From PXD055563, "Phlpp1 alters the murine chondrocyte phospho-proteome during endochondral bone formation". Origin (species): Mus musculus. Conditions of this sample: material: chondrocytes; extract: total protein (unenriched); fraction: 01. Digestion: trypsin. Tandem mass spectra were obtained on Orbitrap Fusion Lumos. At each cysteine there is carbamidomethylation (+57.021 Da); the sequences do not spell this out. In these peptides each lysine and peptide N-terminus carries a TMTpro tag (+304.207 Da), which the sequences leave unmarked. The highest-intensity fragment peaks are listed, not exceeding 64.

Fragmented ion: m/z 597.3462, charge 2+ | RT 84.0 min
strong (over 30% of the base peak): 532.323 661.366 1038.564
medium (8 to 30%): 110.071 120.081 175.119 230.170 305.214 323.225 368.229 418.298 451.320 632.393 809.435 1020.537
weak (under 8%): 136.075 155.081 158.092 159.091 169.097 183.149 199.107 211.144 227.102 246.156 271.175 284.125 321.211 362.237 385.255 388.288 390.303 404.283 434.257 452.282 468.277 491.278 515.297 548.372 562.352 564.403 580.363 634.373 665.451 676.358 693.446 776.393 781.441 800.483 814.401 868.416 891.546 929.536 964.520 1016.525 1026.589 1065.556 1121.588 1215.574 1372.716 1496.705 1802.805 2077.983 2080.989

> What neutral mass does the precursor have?
The value is 1192.678 Da, the product of (m/z − 1.00728) and 2.

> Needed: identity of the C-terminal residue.
R (arginine).

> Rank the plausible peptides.
IDEFPIR [99%]

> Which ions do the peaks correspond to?
175.119 = y1, 385.255 = y3, 532.323 = y4, 661.366 = y5, 776.393 = y6, 418.298 = b1, 809.435 = b4, 158.092 = y1-NH3, 271.175 = y2-NH3, 368.229 = y3-NH3, 515.297 = y4-NH3, 390.303 = a1, 634.373 = a3, 781.441 = a4, 120.081 = immonium F, 305.214 = intact tag